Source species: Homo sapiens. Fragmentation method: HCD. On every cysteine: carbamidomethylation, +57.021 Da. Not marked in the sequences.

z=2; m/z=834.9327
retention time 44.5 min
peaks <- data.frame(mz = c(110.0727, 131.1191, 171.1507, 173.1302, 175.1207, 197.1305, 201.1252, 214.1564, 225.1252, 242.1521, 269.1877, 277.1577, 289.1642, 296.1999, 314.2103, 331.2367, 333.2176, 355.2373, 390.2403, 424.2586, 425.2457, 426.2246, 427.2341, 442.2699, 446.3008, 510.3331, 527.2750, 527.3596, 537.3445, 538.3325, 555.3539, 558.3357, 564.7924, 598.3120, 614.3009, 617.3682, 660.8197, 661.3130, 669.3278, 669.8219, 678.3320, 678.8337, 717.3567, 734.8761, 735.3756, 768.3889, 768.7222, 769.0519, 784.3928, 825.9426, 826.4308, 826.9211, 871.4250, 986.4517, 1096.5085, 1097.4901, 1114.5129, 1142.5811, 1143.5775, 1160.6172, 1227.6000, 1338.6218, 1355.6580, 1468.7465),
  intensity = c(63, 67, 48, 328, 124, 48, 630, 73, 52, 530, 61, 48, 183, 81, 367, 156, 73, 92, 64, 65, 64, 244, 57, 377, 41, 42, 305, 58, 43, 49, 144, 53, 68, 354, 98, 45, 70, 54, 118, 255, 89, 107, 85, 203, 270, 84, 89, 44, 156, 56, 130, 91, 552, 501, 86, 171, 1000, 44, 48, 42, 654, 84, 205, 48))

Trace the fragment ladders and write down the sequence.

For precursor m/z 834.9327 and charge 2+: neutral mass 1667.851 Da.

From the C-terminus, the y series, with water plus one proton (19.018) as its origin:
y1 175.1207: +156.1029 = R
y2 289.1642: +114.0435 = N
y3 426.2246: +137.0604 = H
y4 527.2750: +101.0504 = T
y5 598.3120: +71.0370 = A
y6 784.3928: +186.0808 = W
y7 871.4250: +87.0322 = S
y8 986.4517: +115.0267 = D
y9 1114.5129: +128.0612 = Q
y10 1227.6000: +113.0871 = L/I
y11 1355.6580: +128.0580 = Q
y12 1468.7465: +113.0885 = L/I
MH+ minus the last y ion: 200.11 = a gap (could be L/I + S, or T + V, in either order)

b series from the N-terminal end, starting value H+ (1.007):
b2 201.1252: +200.1179 = a gap (could be L/I + S, or T + V, in either order)
b3 314.2103: +113.0851 = L/I
b4 442.2699: +128.0596 = Q
b5 555.3539: +113.0840 = L/I

What the steps support is [gap 200.1179]LQLQDSWATHNR; they leave the rest open. Mass does not tell L from I, so L stands for either.

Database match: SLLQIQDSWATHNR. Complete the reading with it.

Gap 200.1179 -> SL (200.116)
Its calculated mass is 1667.838 Da, and the precursor gives 1667.851.

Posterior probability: 99%
Peaks accounted for: H immonium (110.0727), a2 (173.1302), y1 (175.1207), b2 (201.1252), internal LQ-CO (214.1564), internal LQ (242.1521), y2 (289.1642), b3-H2O (296.1999), b3 (314.2103), internal LLQ (355.2373), b4-H2O (424.2586), b4-NH3 (425.2457), y3 (426.2246), b4 (442.2699), y4 (527.2750), a5 (527.3596), b5-H2O (537.3445), b5-NH3 (538.3325), b5 (555.3539), y5 (598.3120), y10++ (614.3009), y11-H2O++ (669.3278), y11-NH3++ (669.8219), y11++ (678.3320), y11++ M+1 (678.8337), y12++ (734.8761), y12++ M+1 (735.3756), y6 (784.3928), y7 (871.4250), y8 (986.4517), y9-H2O (1096.5085), y9-NH3 (1097.4901), y9 (1114.5129), y10 (1227.6000), y11-NH3 (1338.6218), y11 (1355.6580), y12 (1468.7465)